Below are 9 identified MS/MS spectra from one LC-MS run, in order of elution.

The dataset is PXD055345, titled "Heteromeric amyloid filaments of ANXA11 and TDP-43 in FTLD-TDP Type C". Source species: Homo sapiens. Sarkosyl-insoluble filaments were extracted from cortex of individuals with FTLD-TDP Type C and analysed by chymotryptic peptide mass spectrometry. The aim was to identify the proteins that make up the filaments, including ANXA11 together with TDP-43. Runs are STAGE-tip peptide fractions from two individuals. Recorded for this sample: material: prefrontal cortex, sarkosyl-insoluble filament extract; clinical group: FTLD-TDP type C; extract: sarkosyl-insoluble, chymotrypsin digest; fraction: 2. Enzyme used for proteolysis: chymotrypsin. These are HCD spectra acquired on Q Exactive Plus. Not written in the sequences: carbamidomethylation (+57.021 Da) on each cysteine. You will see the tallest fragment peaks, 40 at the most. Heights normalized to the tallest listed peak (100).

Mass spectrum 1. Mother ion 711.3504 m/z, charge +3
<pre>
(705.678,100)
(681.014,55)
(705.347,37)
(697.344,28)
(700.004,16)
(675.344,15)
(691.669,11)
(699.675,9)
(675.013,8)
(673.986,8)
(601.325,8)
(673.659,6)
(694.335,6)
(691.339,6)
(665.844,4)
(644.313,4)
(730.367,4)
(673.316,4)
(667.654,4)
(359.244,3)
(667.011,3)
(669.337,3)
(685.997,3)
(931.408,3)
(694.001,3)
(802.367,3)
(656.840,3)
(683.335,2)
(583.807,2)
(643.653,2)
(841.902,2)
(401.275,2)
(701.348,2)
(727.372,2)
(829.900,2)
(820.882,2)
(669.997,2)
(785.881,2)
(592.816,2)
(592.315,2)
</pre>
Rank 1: RARCEEESRGREGAERAL
Probability: 0.90
Alternatives: none
Mods: only the fixed ones | Precursor error: -0.3 ppm | Matched intensity: 47% | Cleavages seen: 5 of 17 | Neutral mass: 2131.029 Da
Labelled peaks: 359.244 (y3); 601.325 (y11++); 665.844 (y12++); 730.367 (y13++); 673.316 (b5); 802.367 (b6); 931.408 (b7); 694.335 (b11++); 727.372 (y7-H2O); 592.315 (y11-H2O++); 592.816 (y11-NH3++); 656.840 (y12-H2O++); 785.881 (y14-H2O++); 705.347 (precursor-H2O+++); 705.678 (precursor-NH3+++)

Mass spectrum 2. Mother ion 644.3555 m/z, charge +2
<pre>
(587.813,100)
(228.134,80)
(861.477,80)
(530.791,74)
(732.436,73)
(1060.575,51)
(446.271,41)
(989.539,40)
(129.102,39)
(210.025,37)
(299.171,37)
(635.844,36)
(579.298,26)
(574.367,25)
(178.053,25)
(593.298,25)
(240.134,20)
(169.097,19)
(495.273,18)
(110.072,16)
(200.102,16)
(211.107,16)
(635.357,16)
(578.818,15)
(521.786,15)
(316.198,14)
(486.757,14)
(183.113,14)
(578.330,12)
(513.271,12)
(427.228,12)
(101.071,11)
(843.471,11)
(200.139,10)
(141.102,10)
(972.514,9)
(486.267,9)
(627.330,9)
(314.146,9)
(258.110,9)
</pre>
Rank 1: LNAQESAKSARL
Probability: 0.99
Alternatives: none
Mods: none | Precursor error: +1.7 ppm | Matched intensity: 74% | Cleavages seen: 7 of 11 | Neutral mass: 1286.696 Da
Labelled peaks: 446.271 (y4); 574.367 (y5); 732.436 (y7); 861.477 (y8); 989.539 (y9); 495.273 (y9++); 1060.575 (y10); 530.791 (y10++); 587.813 (y11++); 228.134 (b2); 299.171 (b3); 427.228 (b4); 843.471 (y8-H2O); 972.514 (y9-NH3); 486.267 (y9-H2O++); 486.757 (y9-NH3++); 521.786 (y10-H2O++); 579.298 (y11-NH3++); 211.107 (b2-NH3); 200.139 (a2); 635.844 (precursor-NH3++); 200.102 (int. AQ); 258.110 (int. QE); 314.146 (int. NAQ); 101.071 (immonium Q)

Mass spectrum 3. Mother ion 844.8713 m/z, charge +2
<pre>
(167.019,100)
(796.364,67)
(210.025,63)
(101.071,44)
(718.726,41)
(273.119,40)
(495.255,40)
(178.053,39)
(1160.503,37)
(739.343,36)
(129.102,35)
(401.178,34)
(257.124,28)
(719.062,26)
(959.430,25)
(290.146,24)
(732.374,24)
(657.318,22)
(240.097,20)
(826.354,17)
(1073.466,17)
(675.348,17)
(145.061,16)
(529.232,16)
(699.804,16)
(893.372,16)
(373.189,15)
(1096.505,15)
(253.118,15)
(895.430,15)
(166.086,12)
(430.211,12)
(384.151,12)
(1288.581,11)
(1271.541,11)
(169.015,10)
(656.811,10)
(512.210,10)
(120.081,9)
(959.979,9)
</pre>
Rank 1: SGQQQSNYGPM[+15.9949]KGGSF
Probability: 0.99
Alternatives: none
Mods: oxidation on M11 | Precursor error: +1.2 ppm | Matched intensity: 56% | Cleavages seen: 11 of 15 | Neutral mass: 1687.728 Da
Labelled peaks: 166.086 (y1); 253.118 (y2); 495.255 (y5); 739.343 (y7); 796.364 (y8); 959.430 (y9); 1073.466 (y10); 1160.503 (y11); 145.061 (b2); 273.119 (b3); 401.178 (b4); 529.232 (b5); 893.372 (b8); 675.348 (y7-CH4SO); 895.430 (y9-CH4SO); 1096.505 (y11-CH4SO); 1271.541 (y12-NH3); 699.804 (y13-H2O++); 384.151 (b4-NH3); 512.210 (b5-NH3); 257.124 (int. QQ); 373.189 (int. PM[+15.9949]K); 430.211 (int. GPM[+15.9949]K); 101.071 (immonium Q); 120.081 (immonium F)

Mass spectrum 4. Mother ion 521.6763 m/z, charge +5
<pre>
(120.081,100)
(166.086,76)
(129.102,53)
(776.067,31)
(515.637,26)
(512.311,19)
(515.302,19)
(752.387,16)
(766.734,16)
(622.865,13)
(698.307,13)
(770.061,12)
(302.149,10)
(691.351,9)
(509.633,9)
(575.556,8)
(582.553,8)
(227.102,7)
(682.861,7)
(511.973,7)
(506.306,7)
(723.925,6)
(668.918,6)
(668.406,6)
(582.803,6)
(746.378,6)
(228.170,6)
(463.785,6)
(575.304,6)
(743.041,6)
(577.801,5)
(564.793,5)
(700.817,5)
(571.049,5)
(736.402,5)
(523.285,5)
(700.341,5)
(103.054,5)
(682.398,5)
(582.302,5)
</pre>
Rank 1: VKEAEKKLPSDTEKEDRSPSAIF
Probability: 0.90
Alternatives: none
Mods: none | Precursor error: +0.3 ppm | Matched intensity: 45% | Cleavages seen: 6 of 22 | Neutral mass: 2603.345 Da
Labelled peaks: 166.086 (y1); 228.170 (b2); 463.785 (b8++); 512.311 (b9++); 752.387 (b20+++); 776.067 (b21+++); 120.081 (immonium F)

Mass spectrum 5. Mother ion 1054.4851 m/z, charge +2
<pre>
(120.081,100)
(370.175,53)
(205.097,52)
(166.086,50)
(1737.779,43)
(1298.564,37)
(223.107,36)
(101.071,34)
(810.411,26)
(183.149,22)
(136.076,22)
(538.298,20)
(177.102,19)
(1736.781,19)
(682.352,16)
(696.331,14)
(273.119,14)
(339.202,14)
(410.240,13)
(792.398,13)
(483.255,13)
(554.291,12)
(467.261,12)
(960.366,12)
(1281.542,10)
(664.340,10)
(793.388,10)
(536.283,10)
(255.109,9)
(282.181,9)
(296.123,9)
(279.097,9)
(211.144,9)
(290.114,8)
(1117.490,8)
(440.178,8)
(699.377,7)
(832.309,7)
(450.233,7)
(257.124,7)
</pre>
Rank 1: GSQPIAQQPLQQGGDYSGNY
Probability: 0.99
Alternatives: none
Mods: none | Precursor error: -2.4 ppm | Matched intensity: 50% | Cleavages seen: 10 of 19 | Neutral mass: 2106.956 Da
Labelled peaks: 296.123 (y2); 440.178 (y4); 832.309 (y8); 960.366 (y9); 1298.564 (y12); 273.119 (b3); 370.175 (b4); 483.255 (b5); 554.291 (b6); 682.352 (b7); 810.411 (b8); 279.097 (y2-NH3); 1281.542 (y12-NH3); 255.109 (b3-H2O); 536.283 (b6-H2O); 664.340 (b7-H2O); 792.398 (b8-H2O); 793.388 (b8-NH3); 282.181 (int. PIA); 339.202 (int. QPI); 410.240 (int. QPIA); 467.261 (int. QQPL); 538.298 (int. PIAQQ); 101.071 (immonium Q); 136.076 (immonium Y)

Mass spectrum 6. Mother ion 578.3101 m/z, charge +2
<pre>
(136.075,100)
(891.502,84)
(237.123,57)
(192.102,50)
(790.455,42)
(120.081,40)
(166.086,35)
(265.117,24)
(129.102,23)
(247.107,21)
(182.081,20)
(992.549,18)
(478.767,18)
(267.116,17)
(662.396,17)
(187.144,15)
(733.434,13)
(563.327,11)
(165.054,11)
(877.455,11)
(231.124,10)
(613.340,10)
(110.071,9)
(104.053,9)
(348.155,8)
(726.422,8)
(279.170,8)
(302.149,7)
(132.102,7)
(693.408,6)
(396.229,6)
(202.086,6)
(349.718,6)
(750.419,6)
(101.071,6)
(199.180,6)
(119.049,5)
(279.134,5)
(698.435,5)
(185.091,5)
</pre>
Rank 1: YTTGAVRQIF
Probability: 0.99
Alternatives: none
Mods: none | Precursor error: -2.4 ppm | Matched intensity: 65% | Cleavages seen: 8 of 9 | Neutral mass: 1154.606 Da
Labelled peaks: 166.086 (y1); 279.170 (y2); 563.327 (y4); 662.396 (y5); 733.434 (y6); 790.455 (y7); 891.502 (y8); 992.549 (y9); 265.117 (b2); 877.455 (b8); 247.107 (b2-H2O); 348.155 (b3-H2O); 237.123 (a2); 101.071 (immonium Q); 120.081 (immonium F); 136.075 (immonium Y)

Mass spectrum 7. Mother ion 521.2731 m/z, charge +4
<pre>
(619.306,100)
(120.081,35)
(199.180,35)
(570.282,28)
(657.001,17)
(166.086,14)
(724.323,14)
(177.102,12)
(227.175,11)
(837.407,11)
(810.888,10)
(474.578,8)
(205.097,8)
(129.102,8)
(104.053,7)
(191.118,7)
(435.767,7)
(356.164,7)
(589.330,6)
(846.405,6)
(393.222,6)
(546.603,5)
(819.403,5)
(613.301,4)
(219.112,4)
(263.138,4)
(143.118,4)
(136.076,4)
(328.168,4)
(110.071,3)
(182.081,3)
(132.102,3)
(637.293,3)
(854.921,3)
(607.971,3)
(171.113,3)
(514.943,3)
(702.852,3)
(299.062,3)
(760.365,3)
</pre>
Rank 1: IIFATDEDARRAISRSGGF
Probability: 0.90
Alternatives: none
Mods: none | Precursor error: -1.0 ppm | Matched intensity: 74% | Cleavages seen: 7 of 18 | Neutral mass: 2081.063 Da
Labelled peaks: 166.086 (y1); 589.330 (y11++); 393.222 (y11+++); 474.578 (y13+++); 819.403 (y15++); 546.603 (y15+++); 854.921 (y16++); 570.282 (y16+++); 619.306 (y17+++); 657.001 (y18+++); 227.175 (b2); 205.097 (y2-H2O); 702.852 (y13-NH3++); 760.365 (y14-NH3++); 810.888 (y15-NH3++); 846.405 (y16-NH3++); 199.180 (a2); 191.118 (int. FA-CO); 219.112 (int. FA); 120.081 (immonium F)

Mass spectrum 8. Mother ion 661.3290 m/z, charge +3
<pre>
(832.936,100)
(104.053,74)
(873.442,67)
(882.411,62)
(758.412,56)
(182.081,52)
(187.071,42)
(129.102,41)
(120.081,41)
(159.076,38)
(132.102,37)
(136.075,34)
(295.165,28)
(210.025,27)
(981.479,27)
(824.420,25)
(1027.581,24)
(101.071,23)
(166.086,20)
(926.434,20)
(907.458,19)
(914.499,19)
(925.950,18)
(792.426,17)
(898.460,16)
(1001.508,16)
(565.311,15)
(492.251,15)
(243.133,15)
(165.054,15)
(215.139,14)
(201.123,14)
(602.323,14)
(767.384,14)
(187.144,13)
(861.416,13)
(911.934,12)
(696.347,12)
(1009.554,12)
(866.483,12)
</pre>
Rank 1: DAMPRVPDVQDGVRANEL
Probability: 0.99
Alternatives: none
Mods: none | Precursor error: -1.8 ppm | Matched intensity: 61% | Cleavages seen: 10 of 17 | Neutral mass: 1980.965 Da
Labelled peaks: 132.102 (y1); 602.323 (y5); 758.412 (y7); 873.442 (y8); 1001.508 (y9); 832.936 (y15++); 898.460 (y16++); 187.071 (b2); 767.384 (b7); 882.411 (b8); 981.479 (b9); 861.416 (b16++); 925.950 (b17++); 243.133 (y2-H2O); 492.251 (y9-H2O++); 824.420 (y15-NH3++); 159.076 (a2); 565.311 (int. PRVPD); 101.071 (immonium Q); 104.053 (immonium M)

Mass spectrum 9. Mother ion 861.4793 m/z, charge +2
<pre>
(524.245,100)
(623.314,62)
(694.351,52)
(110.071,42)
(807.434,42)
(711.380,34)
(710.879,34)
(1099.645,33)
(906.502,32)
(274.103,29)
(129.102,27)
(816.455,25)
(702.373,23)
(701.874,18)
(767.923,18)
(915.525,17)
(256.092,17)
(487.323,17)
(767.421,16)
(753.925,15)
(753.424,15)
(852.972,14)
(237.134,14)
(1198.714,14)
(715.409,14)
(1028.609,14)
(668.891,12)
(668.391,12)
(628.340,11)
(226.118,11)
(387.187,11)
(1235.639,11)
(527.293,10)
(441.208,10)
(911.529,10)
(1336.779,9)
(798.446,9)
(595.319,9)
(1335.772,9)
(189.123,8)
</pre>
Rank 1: [+42.0106]-SSGIHVALVTGGNKGIGL
Probability: 0.99
Alternatives: none
Mods: acetylation on the N-terminus | Precursor error: -1.8 ppm | Matched intensity: 88% | Cleavages seen: 11 of 17 | Neutral mass: 1720.944 Da
Labelled peaks: 189.123 (y2); 487.323 (y5); 715.409 (y8); 816.455 (y9); 915.525 (y10); 1028.609 (y11); 1099.645 (y12); 1198.714 (y13); 1335.772 (y14); 668.391 (y14++); 274.103 (b3); 387.187 (b4); 524.245 (b5); 623.314 (b6); 694.351 (b7); 807.434 (b8); 906.502 (b9); 1235.639 (b13); 710.879 (b15++); 767.421 (b16++); 798.446 (y9-H2O); 256.092 (b3-H2O); 701.874 (b15-H2O++); 702.373 (b15-NH3++); 595.319 (a6); 852.972 (precursor-NH3++); 237.134 (int. HV); 110.071 (immonium H); 668.891 (y14++ iso1); 711.380 (b15++ iso1); 767.923 (b16++ iso1); 1336.779 (y14 iso1)